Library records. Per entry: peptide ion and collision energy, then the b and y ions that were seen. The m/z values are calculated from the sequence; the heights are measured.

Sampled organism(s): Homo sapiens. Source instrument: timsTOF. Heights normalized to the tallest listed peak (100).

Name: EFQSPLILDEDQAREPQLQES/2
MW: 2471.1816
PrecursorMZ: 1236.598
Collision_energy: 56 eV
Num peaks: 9
405.177 100 b3
476.235 32 y4
701.346 45 y6
702.346 25 b6
815.430 89 b7
1172.583 21 b10
1185.586 56 y10
1544.682 55 y13
1657.766 43 y14

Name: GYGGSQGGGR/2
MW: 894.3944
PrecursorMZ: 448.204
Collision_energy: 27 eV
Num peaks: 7
278.114 17 b3
346.183 26 y4
422.167 42 b5
474.242 17 y5
561.274 22 y6
618.295 39 y7
675.317 100 y8

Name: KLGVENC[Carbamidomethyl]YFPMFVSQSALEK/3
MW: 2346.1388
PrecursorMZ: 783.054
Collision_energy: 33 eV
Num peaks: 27
276.155 38 y2
389.239 27 y3
401.200 100 b7^2
460.277 44 y4
482.731 63 b8^2
504.772 43 y9^2
527.319 39 b5
547.309 30 y5
556.266 48 b9^2
604.792 24 b10^2
618.818 79 y11^2
641.362 27 b6
675.367 26 y6
692.352 30 y12^2
743.846 60 b12^2
762.399 75 y7
801.392 21 b7
853.899 20 y14^2
861.468 34 y8
964.456 50 b8
1008.536 35 y9
1053.487 26 y18^2
1111.524 41 b9
1139.577 17 y10
1236.629 19 y11
1339.617 58 b11
1486.686 10 b12

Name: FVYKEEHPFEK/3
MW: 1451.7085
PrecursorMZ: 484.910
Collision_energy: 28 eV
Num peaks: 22
247.144 15 b2
260.642 27 y4^2
276.155 22 y2
393.693 26 y6^2
410.207 15 b3
423.224 18 y3
458.214 13 y7^2
467.227 16 b7^2
515.753 13 b8^2
520.277 100 y4
522.261 35 y8^2
603.793 32 y9^2
653.327 51 y10^2
657.336 21 y5
667.345 6 b5
786.378 26 y6
796.388 9 b6
915.421 21 y7
933.446 23 b7
1030.499 6 b8
1043.516 12 y8
1177.568 9 b9

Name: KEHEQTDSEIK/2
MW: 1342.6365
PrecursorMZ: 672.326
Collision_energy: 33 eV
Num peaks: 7
260.197 83 y2
692.346 46 y6
820.405 40 y7
949.447 12 y8
1084.454 65 b9
1086.506 66 y9
1215.549 100 y10

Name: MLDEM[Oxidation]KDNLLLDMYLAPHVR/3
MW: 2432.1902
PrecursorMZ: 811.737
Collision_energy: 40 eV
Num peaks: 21
489.201 100 b4
497.204 69 b8^2
508.299 45 y4
551.279 42 y9^2
553.746 41 b9^2
579.336 71 y5
610.289 46 b10^2
666.831 73 b11^2
692.420 45 y6
724.344 81 b12^2
855.484 54 y7
879.359 12 b7
927.938 34 b15^2
986.524 55 y8
993.402 12 b8
1080.512 31 b18^2
1101.551 37 y9
1106.486 47 b9
1214.635 7 y10
1219.570 20 b10
1327.719 6 y11

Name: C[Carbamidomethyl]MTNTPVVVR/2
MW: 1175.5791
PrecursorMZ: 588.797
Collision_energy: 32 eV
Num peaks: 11
292.078 33 b2
393.126 44 b3
472.324 36 y4
507.169 34 b4
569.377 88 y5
608.217 26 b5
670.425 30 y6
784.468 58 y7
804.338 28 b7
885.515 100 y8
1016.556 13 y9

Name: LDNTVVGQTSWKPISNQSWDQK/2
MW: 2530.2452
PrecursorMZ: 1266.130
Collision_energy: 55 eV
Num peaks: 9
543.277 85 b5
642.346 73 b6
663.310 100 y5
791.368 44 y6
992.443 96 y8
1201.585 82 b11
1202.580 37 y10
1329.680 93 b12
1330.675 13 y11

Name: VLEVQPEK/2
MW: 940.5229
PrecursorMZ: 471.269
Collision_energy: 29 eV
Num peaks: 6
342.202 60 b3
373.208 81 y3
501.267 66 y4
600.335 48 y5
729.378 100 y6
842.462 50 y7

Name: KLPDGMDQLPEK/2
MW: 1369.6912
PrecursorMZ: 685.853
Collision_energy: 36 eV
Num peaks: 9
242.186 25 b2
373.208 100 y3
486.292 71 y4
885.413 68 b8
917.440 57 y8
998.498 67 b9
1032.467 52 y9
1129.519 77 y10
1224.593 44 b11

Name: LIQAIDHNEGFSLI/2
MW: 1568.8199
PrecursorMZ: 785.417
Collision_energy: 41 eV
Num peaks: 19
227.175 65 b2
245.186 29 y2
355.234 65 b3
426.271 93 b4
539.355 42 b5
654.382 100 b6
779.393 76 y7
791.441 95 b7
905.484 55 b8
916.452 60 y8
1031.479 68 y9
1034.526 72 b9
1091.548 64 b10
1144.563 12 y10
1215.600 69 y11
1238.616 42 b11
1325.648 79 b12
1343.659 99 y12
1456.743 24 y13

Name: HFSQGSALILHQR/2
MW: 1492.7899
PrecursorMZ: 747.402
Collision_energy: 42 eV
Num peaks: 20
285.135 35 b2
303.178 97 y2
372.167 44 b3
440.236 62 y3
500.225 55 b4
553.320 100 y4
557.247 70 b5
644.279 34 b6
666.405 30 y5
779.489 32 y6
828.400 6 b8
850.526 56 y7
937.558 33 y8
941.484 35 b9
994.579 52 y9
1054.568 37 b10
1122.638 46 y10
1209.670 34 y11
1319.686 58 b12
1356.738 6 y12